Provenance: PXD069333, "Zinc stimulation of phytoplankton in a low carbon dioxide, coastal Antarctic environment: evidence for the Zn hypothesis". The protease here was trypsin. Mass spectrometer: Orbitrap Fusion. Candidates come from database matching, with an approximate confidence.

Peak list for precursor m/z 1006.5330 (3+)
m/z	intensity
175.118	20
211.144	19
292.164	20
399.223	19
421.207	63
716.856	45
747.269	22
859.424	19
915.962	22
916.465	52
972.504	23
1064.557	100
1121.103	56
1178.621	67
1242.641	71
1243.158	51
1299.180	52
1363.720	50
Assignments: 175.118 [y(1)], 292.164 [b(2)], 399.223 [int. LGLD], 421.207 [b(3)], 716.856 [y(12)²⁺], 859.424 [y(15)²⁺], 915.962 [y(16)²⁺], 972.504 [y(17)²⁺], 1064.557 [y(19)²⁺], 1121.103 [y(20)²⁺], 1178.621 [y(21)²⁺], 1242.641 [y(22)²⁺], 1299.180 [y(23)²⁺], 1363.720 [y(24)²⁺]
Top hit: YKELQDIIAILGLDELSEEDRQTVAR
P(correct): 90%
Calculated mass: 3016.5717 Da; Precursor mass error: +1.8 ppm; Backbone bonds with an ion: 11 of 25; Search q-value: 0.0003; Residues whose order the peaks leave open: Y1-K2, I8-A9, G12-D14, E15-A25